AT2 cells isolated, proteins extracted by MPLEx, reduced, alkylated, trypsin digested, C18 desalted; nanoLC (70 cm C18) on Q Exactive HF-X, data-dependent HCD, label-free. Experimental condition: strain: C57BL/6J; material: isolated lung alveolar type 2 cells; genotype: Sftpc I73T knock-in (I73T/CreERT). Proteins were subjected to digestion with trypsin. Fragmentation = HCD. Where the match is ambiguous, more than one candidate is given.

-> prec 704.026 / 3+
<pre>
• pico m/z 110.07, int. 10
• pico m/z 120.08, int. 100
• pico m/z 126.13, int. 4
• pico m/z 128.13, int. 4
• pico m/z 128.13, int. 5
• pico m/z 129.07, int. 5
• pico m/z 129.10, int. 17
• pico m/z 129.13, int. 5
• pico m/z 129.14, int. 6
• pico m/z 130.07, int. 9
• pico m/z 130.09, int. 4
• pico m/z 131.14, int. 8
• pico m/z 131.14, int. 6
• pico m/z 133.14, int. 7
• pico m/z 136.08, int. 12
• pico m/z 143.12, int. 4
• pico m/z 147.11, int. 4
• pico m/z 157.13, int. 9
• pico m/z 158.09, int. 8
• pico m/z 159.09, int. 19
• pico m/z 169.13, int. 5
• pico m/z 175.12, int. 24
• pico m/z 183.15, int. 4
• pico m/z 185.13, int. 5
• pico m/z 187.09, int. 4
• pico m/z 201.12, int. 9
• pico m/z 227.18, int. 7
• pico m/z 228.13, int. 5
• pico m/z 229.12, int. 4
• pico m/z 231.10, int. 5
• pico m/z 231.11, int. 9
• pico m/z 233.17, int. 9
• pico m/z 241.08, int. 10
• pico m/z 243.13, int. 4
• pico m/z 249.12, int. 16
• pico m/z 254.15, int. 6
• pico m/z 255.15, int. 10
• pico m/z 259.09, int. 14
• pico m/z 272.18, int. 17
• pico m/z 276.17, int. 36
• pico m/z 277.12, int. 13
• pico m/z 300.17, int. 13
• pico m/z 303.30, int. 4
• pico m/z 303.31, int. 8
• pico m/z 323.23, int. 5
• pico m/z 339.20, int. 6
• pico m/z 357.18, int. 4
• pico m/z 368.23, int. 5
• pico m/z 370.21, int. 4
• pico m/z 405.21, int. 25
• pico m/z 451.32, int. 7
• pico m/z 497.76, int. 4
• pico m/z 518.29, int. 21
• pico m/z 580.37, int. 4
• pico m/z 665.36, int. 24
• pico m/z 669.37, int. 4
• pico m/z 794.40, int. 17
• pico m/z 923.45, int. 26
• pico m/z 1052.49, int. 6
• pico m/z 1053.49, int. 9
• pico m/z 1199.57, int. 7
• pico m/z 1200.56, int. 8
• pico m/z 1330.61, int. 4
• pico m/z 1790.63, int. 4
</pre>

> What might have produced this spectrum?
1) WLLAAAGVEFEEEFLETR | firm

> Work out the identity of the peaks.
175.12 -> y1; 276.17 -> y2; 405.21 -> y3; 518.29 -> y4; 665.36 -> y5; 794.40 -> y6; 923.45 -> y7; 1052.49 -> y8; 1199.57 -> y9; 300.17 -> b2; 158.09 -> y1-NH3; 272.18 -> a2; 129.07 -> internal-AG; 157.13 -> internal-LA-CO; 185.13 -> internal-LA; 201.12 -> internal-VE-CO; 227.18 -> internal-LL; 228.13 -> internal-AGV; 229.12 -> internal-VE; 231.10 -> internal-ET; 241.08 -> internal-EE-H2O; 243.13 -> internal-LE; 249.12 -> internal-EF-CO; 259.09 -> internal-EE; 277.12 -> internal-EF; 357.18 -> internal-AGVE; 120.08 -> immonium F; 159.09 -> immonium W; 1200.56 -> y9 isotope

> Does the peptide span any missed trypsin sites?
The peptide contains none.